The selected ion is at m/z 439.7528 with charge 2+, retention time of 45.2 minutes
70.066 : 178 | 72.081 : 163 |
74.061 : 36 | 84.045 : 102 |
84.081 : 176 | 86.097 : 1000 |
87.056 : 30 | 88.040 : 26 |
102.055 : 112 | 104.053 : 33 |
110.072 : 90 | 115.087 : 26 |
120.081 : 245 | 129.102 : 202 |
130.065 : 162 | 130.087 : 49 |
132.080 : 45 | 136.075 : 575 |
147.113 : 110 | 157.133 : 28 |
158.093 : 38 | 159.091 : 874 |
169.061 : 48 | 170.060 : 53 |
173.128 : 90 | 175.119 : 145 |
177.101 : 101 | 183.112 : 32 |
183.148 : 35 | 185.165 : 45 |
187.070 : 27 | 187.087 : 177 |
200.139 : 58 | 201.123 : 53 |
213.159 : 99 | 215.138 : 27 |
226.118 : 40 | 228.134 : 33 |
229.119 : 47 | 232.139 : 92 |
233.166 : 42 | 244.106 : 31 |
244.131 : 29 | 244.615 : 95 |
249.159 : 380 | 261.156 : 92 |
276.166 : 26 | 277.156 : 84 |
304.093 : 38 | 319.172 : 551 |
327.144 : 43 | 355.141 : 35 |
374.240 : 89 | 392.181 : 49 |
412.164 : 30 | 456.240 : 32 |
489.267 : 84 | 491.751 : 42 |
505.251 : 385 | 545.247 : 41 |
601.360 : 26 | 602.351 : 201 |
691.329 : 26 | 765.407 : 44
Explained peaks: imm K-NH3 84.081, imm L/I 86.097, imm N 87.056, imm D 88.040, y1-H2O 129.102, y1-NH3 130.087, imm Y 136.075, y1 147.113, y2-NH3 244.131, a2 249.159, y2 261.156, b2 277.156, y3 374.240, int(YLD) 392.181, y4 489.267, y5 602.351, y6 765.407
Candidate: LYLDLNK
Confidence: 99%
Not ruled out: none in contention
Modified residues: none
Formula: C41H67N9O12
Calculated monoisotopic mass: 877.4909 Da
Explained intensity: 40%
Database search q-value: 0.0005

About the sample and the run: Sampled organism(s): Maribacter sp. MAR_2009_72. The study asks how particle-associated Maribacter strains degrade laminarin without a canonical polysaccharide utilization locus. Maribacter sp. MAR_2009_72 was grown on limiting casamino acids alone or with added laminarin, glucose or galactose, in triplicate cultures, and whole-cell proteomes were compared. Conditions of this sample: strain: MAR_2009_72 (DSM 29384); material: cells; medium: HaHa_100V with 0.3 g/L casamino acids; treatment: galactose; dose: 2 g/L; time: harvest at OD600 0.25. Peptides were produced with trypsin as the protease. MS2 spectra: HCD, acquired on Q Exactive HF.